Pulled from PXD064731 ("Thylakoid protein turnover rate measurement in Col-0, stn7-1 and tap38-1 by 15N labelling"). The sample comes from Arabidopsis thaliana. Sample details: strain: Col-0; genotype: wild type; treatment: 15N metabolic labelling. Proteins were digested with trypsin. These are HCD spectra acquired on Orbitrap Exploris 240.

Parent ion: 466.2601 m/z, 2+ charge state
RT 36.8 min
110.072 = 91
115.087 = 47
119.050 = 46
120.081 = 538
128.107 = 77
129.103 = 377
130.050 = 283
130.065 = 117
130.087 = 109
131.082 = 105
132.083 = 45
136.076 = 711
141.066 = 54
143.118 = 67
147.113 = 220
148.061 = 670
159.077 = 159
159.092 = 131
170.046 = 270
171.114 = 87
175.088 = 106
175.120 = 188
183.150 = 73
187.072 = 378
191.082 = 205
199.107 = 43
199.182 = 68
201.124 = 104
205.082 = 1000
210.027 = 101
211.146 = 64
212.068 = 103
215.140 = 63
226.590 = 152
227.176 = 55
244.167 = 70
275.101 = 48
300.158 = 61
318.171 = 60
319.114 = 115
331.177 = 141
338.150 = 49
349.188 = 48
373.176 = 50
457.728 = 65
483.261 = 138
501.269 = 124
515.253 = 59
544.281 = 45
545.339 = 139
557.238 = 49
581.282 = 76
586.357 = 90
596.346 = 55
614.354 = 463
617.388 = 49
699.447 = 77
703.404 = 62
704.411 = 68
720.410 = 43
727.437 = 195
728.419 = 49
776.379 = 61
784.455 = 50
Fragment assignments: 148.061 = y1 +Q[+0.9840], 205.082 = y2 +G, 318.171 = y3 +L, 501.269 = b5, 614.354 = b6 +I, 727.437 = b7 +L, 784.455 = b8 +G, 130.050 = y1-H2O, 187.072 = y2-H2O, 300.158 = y3-H2O, 199.107 = b2-NH3, 483.261 = b5-H2O, 596.346 = b6-H2O, 586.357 = a6, 699.447 = a7, 373.176 = int. SVAD
Best candidate: KSVADILGQ[+0.9840]
Est. probability: 99%
Source protein: Protein CURVATURE THYLAKOID 1C, chloroplastic (CURT1C, Q9M812)
Location: 148-156
Neutral mass: 930.506 Da